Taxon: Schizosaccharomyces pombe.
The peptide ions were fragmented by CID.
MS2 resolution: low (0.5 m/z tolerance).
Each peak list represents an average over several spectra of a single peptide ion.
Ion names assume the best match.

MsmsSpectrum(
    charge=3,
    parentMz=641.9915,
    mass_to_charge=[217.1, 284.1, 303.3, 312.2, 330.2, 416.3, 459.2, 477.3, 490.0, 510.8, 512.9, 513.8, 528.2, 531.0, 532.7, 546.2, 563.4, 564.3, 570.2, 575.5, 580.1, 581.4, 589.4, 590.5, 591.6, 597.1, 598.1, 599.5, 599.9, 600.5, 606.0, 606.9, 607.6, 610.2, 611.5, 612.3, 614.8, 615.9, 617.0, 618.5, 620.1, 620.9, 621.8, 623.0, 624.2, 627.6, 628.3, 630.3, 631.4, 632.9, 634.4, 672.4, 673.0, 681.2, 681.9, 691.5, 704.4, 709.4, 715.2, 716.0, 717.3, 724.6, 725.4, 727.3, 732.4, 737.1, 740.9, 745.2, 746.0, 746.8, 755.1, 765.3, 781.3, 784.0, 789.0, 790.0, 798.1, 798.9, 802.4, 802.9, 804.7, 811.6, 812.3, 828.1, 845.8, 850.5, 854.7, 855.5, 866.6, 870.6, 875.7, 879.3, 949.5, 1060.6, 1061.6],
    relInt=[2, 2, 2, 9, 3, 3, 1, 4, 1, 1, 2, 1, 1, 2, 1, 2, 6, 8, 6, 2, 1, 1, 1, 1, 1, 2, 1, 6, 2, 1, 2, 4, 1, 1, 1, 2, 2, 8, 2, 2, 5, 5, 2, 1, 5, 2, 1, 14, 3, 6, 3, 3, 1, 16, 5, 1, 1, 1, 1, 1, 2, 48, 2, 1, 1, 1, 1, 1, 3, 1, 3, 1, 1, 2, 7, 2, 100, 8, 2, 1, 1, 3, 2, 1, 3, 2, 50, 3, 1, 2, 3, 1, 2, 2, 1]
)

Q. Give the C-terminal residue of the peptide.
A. That is arginine (R).

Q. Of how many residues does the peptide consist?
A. Peptide length = 16 residues.

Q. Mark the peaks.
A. {"416.3": "y3", "563.4": "y4", "634.4": "y5", "1060.6": "y9", "531.0": "y9²⁺", "599.5": "y10²⁺", "724.6": "y12²⁺", "798.1": "y13²⁺", "854.7": "y14²⁺", "217.1": "b2", "330.2": "b3", "477.3": "b4", "564.3": "b5", "755.1": "b13²⁺", "811.6": "b14²⁺", "875.7": "b15²⁺", "312.2": "b3-H2O", "681.2": "y11²⁺ or b12²⁺", "1061.6": "y9 M+1"}

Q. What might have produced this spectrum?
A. DTLFSYHPISEAFLQR [confident]

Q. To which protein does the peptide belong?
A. RNA cytidine acetyltransferase (nat10, P87115), residues 510 to 525.

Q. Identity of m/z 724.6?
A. m/z 724.6 is y12²⁺: the last 12 residues (SYHPISEAFLQR), charge 2+.

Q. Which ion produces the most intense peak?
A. m/z 798.1 is labelled y13²⁺, which refers to the last 13 residues (FSYHPISEAFLQR), charge 2+.

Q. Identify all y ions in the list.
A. y3, y4, y5, y9, y10, y12, y13 and y14.